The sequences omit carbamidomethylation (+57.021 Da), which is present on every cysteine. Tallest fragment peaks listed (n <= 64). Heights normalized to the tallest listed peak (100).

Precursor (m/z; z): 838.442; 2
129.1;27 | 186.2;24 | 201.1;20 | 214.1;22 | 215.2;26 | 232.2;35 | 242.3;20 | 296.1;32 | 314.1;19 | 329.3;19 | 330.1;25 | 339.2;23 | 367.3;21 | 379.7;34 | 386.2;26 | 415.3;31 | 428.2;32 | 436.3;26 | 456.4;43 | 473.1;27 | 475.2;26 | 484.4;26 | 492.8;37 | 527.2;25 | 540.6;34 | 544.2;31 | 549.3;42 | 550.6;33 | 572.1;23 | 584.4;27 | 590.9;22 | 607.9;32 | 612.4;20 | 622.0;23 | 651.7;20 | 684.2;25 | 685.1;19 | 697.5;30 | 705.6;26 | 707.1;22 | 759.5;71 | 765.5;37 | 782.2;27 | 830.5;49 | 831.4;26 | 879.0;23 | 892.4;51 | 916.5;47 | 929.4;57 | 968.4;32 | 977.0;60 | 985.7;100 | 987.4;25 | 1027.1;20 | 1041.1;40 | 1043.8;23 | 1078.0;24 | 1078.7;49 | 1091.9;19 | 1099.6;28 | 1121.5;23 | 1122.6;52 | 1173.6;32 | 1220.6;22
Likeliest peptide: ELAAAVDNPVVLHDGR
Certainty: 0.90
Modified residues: none
Molecular formula: C72H118N22O24
Theoretical neutral mass: 1674.8689 Da
Matched intensity: 19%
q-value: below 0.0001
Protein match: Histidine ammonia-lyase (hutH, A0QRN7)
Residues: 311-326
Observed mass: 1674.869 Da
Assigned peaks: y2 +GR = 232.2, y4 +HD = 484.4, y8 = 892.4, y10 +DN = 1121.5, y11 +V = 1220.6, b3 +ELA = 314.1, b5 +AA = 456.4, y2-H2O = 214.1, y3-H2O = 329.3, y3-NH3 = 330.1, b3-H2O = 296.1, b4-H2O = 367.3, a6 = 527.2, a2 or y2-NH3 = 215.2

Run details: Species sampled: Mycolicibacterium smegmatis. The digest was prepared with trypsin. Instrument: Orbitrap Fusion. MS2 resolution: low (0.5 m/z tolerance).